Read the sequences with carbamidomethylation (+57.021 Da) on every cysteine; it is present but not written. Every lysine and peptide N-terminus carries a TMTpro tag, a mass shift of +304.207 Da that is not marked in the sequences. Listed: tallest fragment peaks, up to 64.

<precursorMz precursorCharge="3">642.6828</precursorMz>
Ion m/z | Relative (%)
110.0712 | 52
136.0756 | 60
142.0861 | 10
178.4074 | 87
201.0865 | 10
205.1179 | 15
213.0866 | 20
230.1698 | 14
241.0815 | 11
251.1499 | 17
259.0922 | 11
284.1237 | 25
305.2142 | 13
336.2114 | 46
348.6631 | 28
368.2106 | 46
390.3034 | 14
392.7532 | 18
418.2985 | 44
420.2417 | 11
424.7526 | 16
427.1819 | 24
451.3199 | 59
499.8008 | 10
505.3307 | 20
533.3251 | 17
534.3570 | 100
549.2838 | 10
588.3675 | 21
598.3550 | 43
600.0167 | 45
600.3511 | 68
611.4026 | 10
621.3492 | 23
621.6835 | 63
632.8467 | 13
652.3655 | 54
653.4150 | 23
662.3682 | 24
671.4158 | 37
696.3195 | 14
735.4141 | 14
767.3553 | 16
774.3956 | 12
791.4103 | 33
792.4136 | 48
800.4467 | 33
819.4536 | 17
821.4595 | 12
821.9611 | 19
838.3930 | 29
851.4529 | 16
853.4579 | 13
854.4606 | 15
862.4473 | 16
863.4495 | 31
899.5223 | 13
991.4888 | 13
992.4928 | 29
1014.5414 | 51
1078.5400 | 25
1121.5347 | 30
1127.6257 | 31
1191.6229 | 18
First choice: ISM[Oxidation]PDVDLHM[Oxidation]K
Confidence in the match: 0.99
Elemental formula: C71[13C]14H142N16[15N]4O25S2
Monoisotopic mass: 1925.0248 Da
Share of listed intensity explained: 46%
Bond coverage: 7 of 10
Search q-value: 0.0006
Protein's organism: Homo sapiens
Peak annotations: y2-CH4SO at 534.3570; y1 at 451.3199; b3 at 652.3655; imm(H) at 110.0712; b7-CH4SO at 1014.5414; y3-CH4SO^2 at 336.2114; y3^2 at 368.2106; b1 at 418.2985; y2 at 598.3550; y3-CH4SO at 671.4158; b5-CH4SO at 800.4467; b8-CH4SO at 1127.6257; b7 at 1078.5400; int(PDVD) at 427.1819; precursor-CH4SO^3 at 621.3492; b3-CH4SO at 588.3675; b2 at 505.3307; b8 at 1191.6229; y4-CH4SO^2 at 392.7532; y4^2 at 424.7526; y3 at 735.4141; a1 at 390.3034; y5-CH4SO at 899.5223; tag ion at 305.2142

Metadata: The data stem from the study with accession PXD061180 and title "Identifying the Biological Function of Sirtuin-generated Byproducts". Sample species: Homo sapiens. The protease here was trypsin. How were the spectra acquired? On Orbitrap Fusion Lumos, using HCD.